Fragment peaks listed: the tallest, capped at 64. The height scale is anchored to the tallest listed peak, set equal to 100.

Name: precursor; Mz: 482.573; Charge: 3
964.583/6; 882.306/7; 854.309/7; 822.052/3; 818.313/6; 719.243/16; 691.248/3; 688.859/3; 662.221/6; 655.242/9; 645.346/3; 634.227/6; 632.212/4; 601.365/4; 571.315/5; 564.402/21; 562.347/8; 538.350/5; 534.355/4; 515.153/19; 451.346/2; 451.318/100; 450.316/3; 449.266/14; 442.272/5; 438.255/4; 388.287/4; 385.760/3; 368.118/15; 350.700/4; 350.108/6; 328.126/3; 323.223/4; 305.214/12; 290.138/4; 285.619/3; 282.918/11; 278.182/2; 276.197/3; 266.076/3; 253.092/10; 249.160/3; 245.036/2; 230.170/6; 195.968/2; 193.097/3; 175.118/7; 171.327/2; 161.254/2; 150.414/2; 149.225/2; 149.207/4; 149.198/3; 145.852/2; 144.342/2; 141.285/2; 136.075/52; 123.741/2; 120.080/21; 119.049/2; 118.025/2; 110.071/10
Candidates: {"DHDM(+15.99)FGYIK(+304.21)": "confident"}
Modified residues: oxidation on M4 and a TMTpro tag on K9 | Bonds covered: 7 of 8 | Organism: Mus musculus
Peaks accounted for: 451.318 = y1, 136.075 = imm. Y, 120.080 = imm. F, 564.402 = y2, 515.153 = b4, 719.243 = b6, 368.118 = b3, 305.214 = intact tag, 110.071 = imm. H, 253.092 = b2, 655.242 = b6-CH4SO, 882.306 = b7, 854.309 = a7, 634.227 = a5, 662.221 = b5, 350.108 = b3-H2O, 691.248 = a6

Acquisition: The sample under study is from Mus musculus. Tissue pulverised in liquid nitrogen; whole-tissue lysate in Laemmli buffer or low-soluble fraction after SDS/water washes; S-Trap trypsin digestion, TMT16plex labelling, high-pH RP fractionation; nano-LC C18 on Orbitrap Fusion Lumos, positive DDA. Experimental condition: strain: C57BL/6J; genotype: wild type; mixed in run: ages 6, 15, 24 and 30 months. Protease used: trypsin. Data acquired on Orbitrap Fusion Lumos.